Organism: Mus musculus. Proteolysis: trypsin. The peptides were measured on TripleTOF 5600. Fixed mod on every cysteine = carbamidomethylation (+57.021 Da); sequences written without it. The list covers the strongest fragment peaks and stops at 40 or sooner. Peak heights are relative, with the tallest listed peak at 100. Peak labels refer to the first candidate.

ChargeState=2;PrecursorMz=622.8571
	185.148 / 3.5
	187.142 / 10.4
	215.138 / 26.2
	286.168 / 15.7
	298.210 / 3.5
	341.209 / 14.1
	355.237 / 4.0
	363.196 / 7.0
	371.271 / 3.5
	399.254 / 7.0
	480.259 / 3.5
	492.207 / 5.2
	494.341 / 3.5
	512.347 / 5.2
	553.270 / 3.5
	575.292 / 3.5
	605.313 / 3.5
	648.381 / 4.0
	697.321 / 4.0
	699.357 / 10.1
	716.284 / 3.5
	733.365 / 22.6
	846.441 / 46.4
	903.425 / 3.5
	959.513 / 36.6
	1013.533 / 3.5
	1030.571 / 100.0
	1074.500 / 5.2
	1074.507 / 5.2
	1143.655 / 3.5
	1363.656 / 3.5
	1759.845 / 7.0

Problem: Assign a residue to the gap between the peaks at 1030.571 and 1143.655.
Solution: The spacing of 113.084 matches leucine or isoleucine (L/I), whose residue mass is 113.084.

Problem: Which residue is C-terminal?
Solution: K = lysine.

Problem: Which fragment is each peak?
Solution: a2 = 187.142 | b2 = 215.138 | LAI internal = 298.210 | b4 = 399.254 | b5-18 = 494.341 | b5 = 512.347 | y5 = 605.313 | y6 = 733.365 | y7 = 846.441 | y9-17 = 1013.533 | y9 = 1030.571 | y10 = 1143.655

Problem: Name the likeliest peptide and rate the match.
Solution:
#1 TLAILQIESEK	0.99

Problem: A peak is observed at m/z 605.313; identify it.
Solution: The ion y5 gives the peak at m/z 605.313; it corresponds to the last 5 residues (IESEK), charge 1+.

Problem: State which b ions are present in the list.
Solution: b2, b4 and b5.

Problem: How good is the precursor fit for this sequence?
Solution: The computed m/z is 622.8585; the error is therefore -2.2 ppm.